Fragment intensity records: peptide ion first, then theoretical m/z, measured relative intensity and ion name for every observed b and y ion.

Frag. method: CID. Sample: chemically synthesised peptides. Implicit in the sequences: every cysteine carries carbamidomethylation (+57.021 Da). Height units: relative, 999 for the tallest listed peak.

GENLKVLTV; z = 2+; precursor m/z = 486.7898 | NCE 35
'187.0713','150' <b2>
'219.1339','589' <y2>
'301.1143','100' <b3>
'332.2180','90' <y3>
'377.7265','30' <b7++>
'393.7578','210' <y7++>
'414.1983','470' <b4>
'428.2504','490' <b8++>
'431.2864','230' <y4>
'458.2791','20' <y8++>
'542.2933','200' <b5>
'559.3813','460' <y5>
'641.3617','160' <b6>
'672.4655','160' <y6>
'754.4457','999' <b7>
'786.5084','480' <y7>
'855.4935','799' <b8>

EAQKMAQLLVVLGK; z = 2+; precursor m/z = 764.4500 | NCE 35
'317.2183','182' <y3>
'329.1456','91' <b3>
'416.2867','272' <y4>
'457.2405','91' <b4>
'507.2761','91' <b9++>
'515.3552','227' <y5>
'556.8102','272' <b10++>
'588.2810','136' <b5>
'600.3809','272' <y11++>
'606.3445','136' <b11++>
'628.4392','227' <y6>
'659.3181','136' <b6>
'664.4102','227' <y12++>
'691.3972','91' <b13++>
'699.9287','272' <y13++>
'741.5233','409' <y7>
'787.3767','91' <b7>
'869.5818','272' <y8>
'900.4608','136' <b8>
'940.6190','772' <y9>
'1013.5448','182' <b9>
'1071.6594','999' <y10>
'1112.6133','318' <b10>
'1199.7544','227' <y11>
'1211.6816','227' <b11>
'1324.7657','182' <b12>
'1381.7872','136' <b13>

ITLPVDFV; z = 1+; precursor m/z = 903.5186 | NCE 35
'380.1816','20' <y3>
'425.2758','20' <b4>
'524.3442','50' <b5>
'576.3028','999' <y5>
'639.3712','110' <b6>
'689.3868','300' <y6>
'786.4396','260' <b7>
'790.4345','50' <y7>

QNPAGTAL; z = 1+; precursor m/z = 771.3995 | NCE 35
'411.1987','50' <b4>
'468.2201','40' <b5>
'529.2980','999' <y6>
'569.2678','240' <b6>
'640.3049','400' <b7>

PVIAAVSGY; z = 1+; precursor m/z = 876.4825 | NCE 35
'310.2125','160' <b3>
'326.1347','30' <y3>
'381.2496','260' <b4>
'425.2031','50' <y4>
'452.2867','589' <b5>
'496.2402','120' <y5>
'551.3552','999' <b6>
'567.2773','170' <y6>
'638.3872','719' <b7>
'680.3614','110' <y7>
'695.4086','569' <b8>

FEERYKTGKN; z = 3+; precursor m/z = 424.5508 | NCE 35
'133.0608','30' <y1>
'210.1161','10' <y4++>
'277.1183','160' <b2>
'318.1772','30' <y3>
'406.1609','60' <b3>
'419.2249','999' <y4>
'433.7458','90' <y7++>
'477.7376','40' <b7++>
'498.2671','490' <y8++>
'562.2620','170' <b4>
'570.2958','270' <b9++>
'725.3253','20' <b5>
'853.4203','20' <b6>

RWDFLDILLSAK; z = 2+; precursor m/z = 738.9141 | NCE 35
'218.1499','25' <y2>
'305.1819','190' <y3>
'343.1877','266' <b2>
'380.2342','38' <y7++>
'417.2007','63' <b6++>
'418.2660','139' <y4>
'436.7762','25' <y8++>
'458.2146','303' <b3>
'473.7427','126' <b7++>
'510.3104','51' <y9++>
'530.2847','139' <b8++>
'531.3501','177' <y5>
'567.8239','253' <y10++>
'586.8268','101' <b9++>
'605.2831','190' <b4>
'630.3428','89' <b10++>
'644.4341','607' <y6>
'660.8635','89' <y11++>
'665.8613','126' <b11++>
'718.3671','215' <b5>
'759.4611','76' <y7>
'833.3940','999' <b6>
'872.5452','228' <y8>
'946.4781','557' <b7>
'1019.6136','341' <y9>
'1059.5621','493' <b8>
'1134.6405','215' <y10>
'1172.6462','430' <b9>
'1259.6783','190' <b10>
'1320.7198','89' <y11>
'1330.7155','316' <b11>

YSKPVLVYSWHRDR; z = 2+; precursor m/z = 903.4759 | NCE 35
'290.1459','44' <y2>
'379.1976','22' <b3>
'616.3202','44' <y9++>
'688.4028','44' <b6>
'714.3807','466' <y11++>
'758.9066','22' <b12++>
'769.3853','155' <y5>
'778.4282','200' <y12++>
'787.4713','111' <b7>
'816.4201','67' <b13++>
'821.9443','44' <y13++>
'856.4172','67' <y6>
'1019.4806','89' <y7>
'1118.5490','67' <y8>
'1223.6459','22' <b10>
'1360.7048','44' <b11>
'1427.7543','44' <y11>
'1516.8059','89' <b12>
'1631.8329','999' <b13>

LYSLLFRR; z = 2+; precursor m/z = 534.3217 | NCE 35
'175.1190','785' <y1>
'277.1547','385' <b2>
'296.1899','128' <y4++>
'331.2201','143' <y2>
'352.7319','228' <y5++>
'364.1867','385' <b3>
'396.2480','500' <y6++>
'447.2658','143' <b7++>
'477.2708','200' <b4>
'478.2885','999' <y3>
'590.3548','71' <b5>
'591.3726','328' <y4>
'704.4566','100' <y5>
'737.4232','71' <b6>
'791.4886','314' <y6>
'893.5244','956' <b7>
'954.5519','14' <y7>

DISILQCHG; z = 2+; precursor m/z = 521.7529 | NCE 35
'213.0982','20' <y2>
'229.1183','280' <b2>
'307.6394','20' <y5++>
'316.1503','110' <b3>
'364.1814','20' <y6++>
'373.1289','210' <y3>
'407.6974','350' <y7++>
'429.2344','180' <b4>
'464.2395','80' <y8++>
'484.2369','380' <b8++>
'501.1874','400' <y4>
'542.3184','160' <b5>
'614.2715','819' <y5>
'670.3770','100' <b6>
'727.3556','220' <y6>
'814.3876','999' <y7>
'830.4077','20' <b7>

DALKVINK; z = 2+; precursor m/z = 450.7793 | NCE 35
'147.1128','115' <y1>
'187.0713','328' <b2>
'261.1557','295' <y2>
'300.1554','131' <b3>
'301.2052','98' <y5++>
'357.7473','737' <y6++>
'374.2398','311' <y3>
'377.7265','33' <b7++>
'393.2658','999' <y7++>
'428.2504','164' <b4>
'473.3082','737' <y4>
'527.3188','246' <b5>
'601.4032','868' <y5>
'640.4028','311' <b6>
'714.4872','344' <y6>
'754.4457','164' <b7>

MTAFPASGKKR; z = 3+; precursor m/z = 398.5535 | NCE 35
'233.0954','110' <b2>
'372.2298','120' <y7++>
'446.2233','90' <b9++>
'481.2825','999' <y9++>
'531.8063','400' <y10++>

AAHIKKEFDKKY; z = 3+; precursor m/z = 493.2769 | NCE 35
'182.0812','122' <y1>
'310.1761','163' <y2>
'325.2108','102' <b6++>
'350.6869','102' <y5++>
'389.7321','122' <b7++>
'393.2245','82' <b4>
'415.2082','41' <y6++>
'438.2711','673' <y3>
'463.2664','82' <b8++>
'479.2556','82' <y7++>
'520.7798','326' <b9++>
'521.3195','591' <b5>
'543.3031','184' <y8++>
'553.2980','61' <y4>
'584.8273','550' <b10++>
'648.8748','999' <b11++>
'649.4144','652' <b6>
'700.3665','122' <y5>
'778.4570','20' <b7>
'829.4091','82' <y6>
'957.5040','61' <y7>
'1040.5524','41' <b9>
'1085.5990','20' <y8>

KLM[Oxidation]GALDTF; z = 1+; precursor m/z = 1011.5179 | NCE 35
'389.2217','80' <b3>
'446.2432','20' <b4>
'495.2449','10' <y4>
'517.2803','90' <b5>
'566.2820','200' <y5>
'623.3035','30' <y6>
'630.3643','250' <b6>
'745.3913','999' <b7>
'770.3389','100' <y7>
'846.4390','370' <b8>
'883.4230','150' <y8>